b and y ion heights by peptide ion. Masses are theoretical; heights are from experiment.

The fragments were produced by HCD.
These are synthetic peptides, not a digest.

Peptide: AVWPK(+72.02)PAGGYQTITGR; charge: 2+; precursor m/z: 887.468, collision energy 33
171.11: 4 = b2; 175.12: 10 = y1; 232.14: 2 = y2; 333.19: 2 = y3; 357.19: 3 = b3;
446.27: 3 = y4; 547.32: 4 = y5; 560.79: 5 = y11^2+; 660.85: 4 = y12^2+; 709.38: 7 = y13^2+;
802.41: 4 = y14^2+; 895.46: 3 = y8; 952.48: 8 = y9; 1023.52: 5 = y10; 1120.57: 100 = y11;
1320.69: 8 = y12; 1417.74: 38 = y13

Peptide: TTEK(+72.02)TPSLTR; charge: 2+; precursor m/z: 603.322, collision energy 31
175.12: 62 = y1; 203.10: 26 = b2; 276.17: 6 = y2; 287.17: 3 = y5^2+; 317.16: 1 = b5^2+;
332.15: 5 = b3; 337.70: 2 = y6^2+; 389.25: 2 = y3; 476.28: 5 = y4; 502.27: 5 = y8^2+;
532.26: 11 = b4; 552.80: 1 = y9^2+; 573.34: 100 = y5; 633.31: 4 = b5; 674.38: 72 = y6;
730.36: 1 = b6; 817.39: 1 = b7; 874.50: 37 = y7; 1003.54: 40 = y8; 1104.59: 2 = y9

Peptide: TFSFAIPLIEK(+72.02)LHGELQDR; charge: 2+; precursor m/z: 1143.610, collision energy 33
175.12: 11 = y1; 249.12: 10 = b2; 336.16: 8 = b3; 531.29: 4 = y4; 554.26: 9 = b5;
705.37: 4 = y11^2+; 717.35: 10 = y6; 810.44: 13 = y13^2+; 854.41: 14 = y7; 967.50: 7 = y8;
1167.61: 9 = y9; 1296.65: 9 = y10; 1409.74: 8 = y11; 1619.88: 100 = y13; 1732.96: 7 = y14

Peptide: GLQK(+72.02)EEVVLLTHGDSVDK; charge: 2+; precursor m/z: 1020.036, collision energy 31
147.11: 100 = y1; 171.11: 9 = b2; 262.14: 6 = y2; 299.17: 31 = b3; 361.21: 5 = y3;
448.24: 17 = y4; 499.29: 18 = b4; 563.27: 8 = y5; 620.29: 24 = y6; 628.33: 16 = b5;
757.35: 38 = y7; 770.90: 11 = y14^2+; 856.44: 20 = b7; 858.40: 48 = y8; 870.95: 3 = y15^2+;
934.98: 17 = y16^2+; 955.51: 8 = b8; 971.48: 42 = y9; 1068.59: 27 = b9; 1084.56: 38 = y10;
1181.68: 6 = b10; 1183.63: 55 = y11; 1282.70: 10 = y12; 1411.74: 19 = y13; 1540.79: 27 = y14;
1740.90: 5 = y15

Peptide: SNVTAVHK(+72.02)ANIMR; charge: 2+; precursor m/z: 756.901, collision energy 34
175.12: 22 = y1; 202.08: 74 = b2; 301.15: 18 = b3; 306.16: 7 = y2; 402.20: 11 = b4;
419.24: 4 = y3; 471.25: 30 = y7^2+; 473.24: 12 = b5; 520.79: 10 = y8^2+; 533.29: 9 = y4;
547.78: 1 = b10^2+; 556.31: 8 = y9^2+; 572.30: 5 = b6; 604.32: 32 = y5; 604.33: 32 = b11^2+;
606.83: 16 = y10^2+; 656.36: 6 = y11^2+; 709.36: 6 = b7; 713.39: 4 = y12^2+; 804.44: 48 = y6;
909.48: 5 = b8; 941.50: 100 = y7; 980.52: 3 = b9; 1040.57: 47 = y8; 1094.56: 6 = b10;
1111.60: 47 = y9; 1207.64: 2 = b11; 1212.65: 53 = y10; 1311.72: 7 = y11; 1338.68: 1 = b12

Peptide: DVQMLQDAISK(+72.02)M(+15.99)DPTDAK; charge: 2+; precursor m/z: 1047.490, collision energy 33
147.11: 50 = y1; 215.10: 18 = b2; 218.15: 30 = y2; 343.16: 100 = b3; 474.20: 47 = b4;
531.28: 77 = y5; 1080.49: 39 = y9